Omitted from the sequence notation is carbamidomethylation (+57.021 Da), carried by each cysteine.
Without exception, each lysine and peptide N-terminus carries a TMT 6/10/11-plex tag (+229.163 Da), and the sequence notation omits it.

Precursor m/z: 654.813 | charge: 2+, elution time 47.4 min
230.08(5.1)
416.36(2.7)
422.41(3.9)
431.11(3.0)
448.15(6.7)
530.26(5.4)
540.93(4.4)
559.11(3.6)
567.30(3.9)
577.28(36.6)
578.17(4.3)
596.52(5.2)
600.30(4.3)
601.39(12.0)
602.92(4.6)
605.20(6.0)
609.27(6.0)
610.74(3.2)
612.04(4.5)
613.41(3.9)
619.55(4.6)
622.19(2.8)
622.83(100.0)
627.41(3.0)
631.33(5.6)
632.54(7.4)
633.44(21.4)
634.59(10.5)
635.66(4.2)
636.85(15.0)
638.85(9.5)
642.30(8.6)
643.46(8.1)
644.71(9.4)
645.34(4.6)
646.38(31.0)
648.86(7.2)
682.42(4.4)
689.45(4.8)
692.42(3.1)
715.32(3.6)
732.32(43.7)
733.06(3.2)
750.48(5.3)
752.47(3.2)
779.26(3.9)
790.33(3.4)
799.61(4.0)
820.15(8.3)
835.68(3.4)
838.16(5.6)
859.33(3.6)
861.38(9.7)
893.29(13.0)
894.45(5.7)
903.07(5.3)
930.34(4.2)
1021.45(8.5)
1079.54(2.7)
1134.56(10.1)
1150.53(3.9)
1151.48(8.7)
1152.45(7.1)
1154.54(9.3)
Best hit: WNSDECLR (confidence 0.99)
Mods: only the fixed ones
Formula: C52[13C]4H86N15[15N]O18S
Monoisotopic mass: 1307.6131 Da
Protein's organism: Homo sapiens
Precursor neutral mass: 1307.611 Da
Explained peaks:
230.08(5.1) (unassigned)
416.36(2.7) (b1)
422.41(3.9) (unassigned)
431.11(3.0) (unassigned)
448.15(6.7) (y3)
530.26(5.4) (b2)
540.93(4.4) (unassigned)
559.11(3.6) (unassigned)
567.30(3.9) (unassigned)
577.28(36.6) (y4)
578.17(4.3) (y4 13C)
596.52(5.2) (unassigned)
600.30(4.3) (b3-NH3)
601.39(12.0) (unassigned)
602.92(4.6) (unassigned)
605.20(6.0) (unassigned)
609.27(6.0) (unassigned)
610.74(3.2) (unassigned)
612.04(4.5) (unassigned)
613.41(3.9) (unassigned)
619.55(4.6) (unassigned)
622.19(2.8) (unassigned)
622.83(100.0) (unassigned)
627.41(3.0) (unassigned)
631.33(5.6) (unassigned)
632.54(7.4) (unassigned)
633.44(21.4) (unassigned)
634.59(10.5) (unassigned)
635.66(4.2) (unassigned)
636.85(15.0) (unassigned)
638.85(9.5) (unassigned)
642.30(8.6) (unassigned)
643.46(8.1) (unassigned)
644.71(9.4) (unassigned)
645.34(4.6) (unassigned)
646.38(31.0) (unassigned)
648.86(7.2) (unassigned)
682.42(4.4) (unassigned)
689.45(4.8) (unassigned)
692.42(3.1) (y5)
715.32(3.6) (b4-NH3)
732.32(43.7) (b4)
733.06(3.2) (unassigned)
750.48(5.3) (unassigned)
752.47(3.2) (unassigned)
779.26(3.9) (y6)
790.33(3.4) (unassigned)
799.61(4.0) (unassigned)
820.15(8.3) (unassigned)
835.68(3.4) (unassigned)
838.16(5.6) (unassigned)
859.33(3.6) (unassigned)
861.38(9.7) (b5)
893.29(13.0) (y7)
894.45(5.7) (y7 13C)
903.07(5.3) (unassigned)
930.34(4.2) (unassigned)
1021.45(8.5) (b6)
1079.54(2.7) (unassigned)
1134.56(10.1) (b7)
1150.53(3.9) (unassigned)
1151.48(8.7) (unassigned)
1152.45(7.1) (unassigned)
1154.54(9.3) (unassigned)

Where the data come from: Taxon: Homo sapiens. Digestion was done with trypsin. Spectra were recorded on Orbitrap Fusion Lumos using CID fragmentation. Expect fragment mass errors of up to 0.5 m/z.